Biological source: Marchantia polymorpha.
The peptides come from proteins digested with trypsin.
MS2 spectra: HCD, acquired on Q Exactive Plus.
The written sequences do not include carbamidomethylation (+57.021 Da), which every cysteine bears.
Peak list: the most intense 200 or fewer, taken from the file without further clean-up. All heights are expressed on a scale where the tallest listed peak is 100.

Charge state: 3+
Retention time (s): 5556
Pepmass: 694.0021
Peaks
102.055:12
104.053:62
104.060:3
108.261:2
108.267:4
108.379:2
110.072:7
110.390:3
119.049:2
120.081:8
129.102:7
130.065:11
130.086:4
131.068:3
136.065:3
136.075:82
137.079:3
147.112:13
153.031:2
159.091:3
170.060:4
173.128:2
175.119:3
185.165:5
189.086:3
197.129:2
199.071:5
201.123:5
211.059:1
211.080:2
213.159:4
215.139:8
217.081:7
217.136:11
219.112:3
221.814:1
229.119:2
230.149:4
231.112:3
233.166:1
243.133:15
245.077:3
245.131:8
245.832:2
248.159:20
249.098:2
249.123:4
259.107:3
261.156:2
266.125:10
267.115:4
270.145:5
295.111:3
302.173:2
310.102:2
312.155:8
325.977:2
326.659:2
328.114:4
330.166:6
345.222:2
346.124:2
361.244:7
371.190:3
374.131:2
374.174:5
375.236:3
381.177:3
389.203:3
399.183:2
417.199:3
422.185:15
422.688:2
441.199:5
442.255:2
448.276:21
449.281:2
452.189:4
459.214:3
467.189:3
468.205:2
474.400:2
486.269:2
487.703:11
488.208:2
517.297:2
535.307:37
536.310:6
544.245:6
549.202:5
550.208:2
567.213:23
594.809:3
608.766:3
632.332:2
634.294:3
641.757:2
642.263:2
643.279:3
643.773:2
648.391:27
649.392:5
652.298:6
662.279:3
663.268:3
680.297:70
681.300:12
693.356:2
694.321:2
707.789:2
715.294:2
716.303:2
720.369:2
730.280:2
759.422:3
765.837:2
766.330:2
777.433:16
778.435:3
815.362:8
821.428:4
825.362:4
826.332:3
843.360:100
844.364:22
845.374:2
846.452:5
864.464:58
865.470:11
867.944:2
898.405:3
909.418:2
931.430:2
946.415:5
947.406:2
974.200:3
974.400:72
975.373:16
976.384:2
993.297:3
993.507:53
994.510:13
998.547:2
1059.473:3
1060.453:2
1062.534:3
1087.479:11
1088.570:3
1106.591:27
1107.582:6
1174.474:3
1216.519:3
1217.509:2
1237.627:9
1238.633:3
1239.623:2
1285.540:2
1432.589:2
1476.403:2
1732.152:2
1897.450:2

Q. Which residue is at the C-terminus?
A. The residue is lysine (K).

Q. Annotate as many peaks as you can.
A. y1 at 147.112 | y2 at 248.159 | y3 at 361.244 | y4 at 448.276 | y5 at 535.307 | y6 at 648.391 | y7 at 777.433 | y8 at 864.464 | y9 at 993.507 | y10 at 1106.591 | y11 at 1237.627 | b2 at 266.125 | b4 at 452.189 | b5 at 567.213 | b6 at 680.297 | b7 at 843.360 | b7(2+) at 422.185 | b8 at 974.400 | b8(2+) at 487.703 | b9 at 1087.479 | b9(2+) at 544.245 | b10 at 1216.519 | b10(2+) at 608.766 | b12 at 1432.589 | y1-18 at 129.102 | y1-17 at 130.086 | y2-18 at 230.149 | y5-18 at 517.297 | y7-18 at 759.422 | y8-18 at 846.452 | b2-17 at 249.098 | b5-18 at 549.202 | b6-17 at 663.268 | b7-17 at 826.332 | b11-18 at 1285.540 | b11-18(2+) at 643.279 | a7 at 815.362 | internal-IS-28 at 173.128 | internal-ES-28 at 189.086 | internal-LT-18 at 197.129 | internal-ES-18 at 199.071 | internal-IS at 201.123 | internal-LT at 215.139 | internal-ES at 217.081 | internal-ML-28 at 217.136 | internal-DI at 229.119 | internal-LE at 243.133 | internal-ML at 245.131 | internal-YM-28 at 267.115 | internal-YM at 295.111 | internal-SLT at 302.173 | internal-LES-18 at 312.155 | internal-ESE-18 at 328.114 | internal-LES at 330.166 | internal-ESE at 346.124 | internal-MLE at 374.174 | internal-SSLT at 389.203 | internal-SEIS at 417.199 | E immonium at 102.055 | M immonium at 104.053 | H immonium at 110.072 | Y immonium at 136.075 | Y immonium iso1 at 137.079 | b7(2+) iso1 at 422.688 | y4 iso1 at 449.281 | b8(2+) iso1 at 488.208 | y5 iso1 at 536.310 | b5-18 iso1 at 550.208 | y6 iso1 at 649.392 | b6 iso1 at 681.300 | y7 iso1 at 778.435 | b7 iso1 at 844.364 | b7 iso2 at 845.374 | y8 iso1 at 865.470 | y9 iso1 at 994.510 | y11 iso1 at 1238.633

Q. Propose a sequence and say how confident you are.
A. HQADDIYMLESEISSLTK
Chance of being right: 99%
Lower-ranked matches: -

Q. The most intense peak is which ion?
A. That's b7 at m/z 843.360, in other words the first 7 residues (HQADDIY), charge 1+.

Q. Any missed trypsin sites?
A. It has none.

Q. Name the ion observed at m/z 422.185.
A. m/z 422.185 corresponds to b7(2+), i.e. the first 7 residues (HQADDIY), charge 2+.

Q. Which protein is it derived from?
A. Ubiquitin-conjugating enzyme E2C-binding protein (AXG93_3036s1390, A0A176W8R7), residues 591 to 608.